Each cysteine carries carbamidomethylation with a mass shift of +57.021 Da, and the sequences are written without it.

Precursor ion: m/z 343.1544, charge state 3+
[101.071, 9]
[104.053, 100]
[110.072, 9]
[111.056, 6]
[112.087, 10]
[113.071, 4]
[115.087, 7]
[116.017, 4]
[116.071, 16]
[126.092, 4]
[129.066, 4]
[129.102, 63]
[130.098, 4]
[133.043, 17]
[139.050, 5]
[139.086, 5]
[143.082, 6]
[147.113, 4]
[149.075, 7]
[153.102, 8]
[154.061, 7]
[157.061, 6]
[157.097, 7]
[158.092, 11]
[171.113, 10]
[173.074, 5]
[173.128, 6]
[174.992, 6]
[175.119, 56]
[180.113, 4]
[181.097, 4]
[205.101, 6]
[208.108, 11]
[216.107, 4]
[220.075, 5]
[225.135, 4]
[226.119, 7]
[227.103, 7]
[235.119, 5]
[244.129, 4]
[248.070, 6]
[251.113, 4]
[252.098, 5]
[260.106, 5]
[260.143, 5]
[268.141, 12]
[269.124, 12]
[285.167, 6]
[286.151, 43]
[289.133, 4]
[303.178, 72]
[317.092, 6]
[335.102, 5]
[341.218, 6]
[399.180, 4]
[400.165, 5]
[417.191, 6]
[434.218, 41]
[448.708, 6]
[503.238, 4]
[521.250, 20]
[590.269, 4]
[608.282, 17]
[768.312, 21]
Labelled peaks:
101.07  Q immonium
104.05  M immonium
112.09  R-NH3 immonium
133.04  C(cam) immonium
158.09  y1-NH3+
175.12  y1+
220.08  CS-CO internal
248.07  CS internal
260.11  MQ internal
260.14  b2+
285.17  y2-H2O+
286.15  y2-NH3+
289.13  KC internal
303.18  y2+
317.09  CSS-H2O internal
335.10  CSS internal
417.19  y3-NH3+
434.22  y3+
448.71  y7++
503.24  y4-H2O+
521.25  y4+
590.27  y5-H2O+
608.28  y5+
768.31  y6+
Proposed peptide: MKCSSMQR
Match confidence: almost certain, 99%
Molecular formula: C38H70N14O13S3
Calculated monoisotopic mass: 1026.4409 Da
Precursor error: +0.5 ppm
Share of listed intensity explained: 61%
Cleavages seen: 7 of 7
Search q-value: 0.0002
Measured neutral mass: 1026.441 Da
Order taken from the database: none

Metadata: Organism of origin: Rattus norvegicus. Sample conditions: method: nanoLC-MS/MS, data-dependent acquisition, label-free. The protease here was trypsin.